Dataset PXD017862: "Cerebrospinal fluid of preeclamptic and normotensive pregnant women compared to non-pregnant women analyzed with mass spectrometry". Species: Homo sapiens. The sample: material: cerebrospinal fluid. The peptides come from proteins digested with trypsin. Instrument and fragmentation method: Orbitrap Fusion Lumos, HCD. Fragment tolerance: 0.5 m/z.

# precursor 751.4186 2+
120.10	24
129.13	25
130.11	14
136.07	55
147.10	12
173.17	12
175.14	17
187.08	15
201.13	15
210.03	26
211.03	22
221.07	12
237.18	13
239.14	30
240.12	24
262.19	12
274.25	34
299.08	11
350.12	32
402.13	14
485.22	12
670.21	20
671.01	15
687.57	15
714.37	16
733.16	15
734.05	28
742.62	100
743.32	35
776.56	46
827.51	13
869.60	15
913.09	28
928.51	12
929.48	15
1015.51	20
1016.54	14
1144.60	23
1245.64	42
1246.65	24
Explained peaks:
mz,ion
175.14,y1
239.14,b2-H2O
687.57,y12++
714.37,y6
742.62,parent-H2O++
743.32,parent-NH3++
827.51,y7
928.51,y8
1015.51,y9
1016.54,y9 isotope
1144.60,y10
1245.64,y11
1246.65,y11 isotope
Top hit: QKTESTLNALLQR (prob. 99%)
Mods: none | Chemical formula: C63H112N20O22 | Monoisotopic mass: 1500.8260 Da | Intensity explained: 39% | From protein: Neuronal pentraxin-2 (NPTX2, P47972) | Protein positions: 196-208 | Protein's organism: Homo sapiens | Neutral mass: 1500.823 Da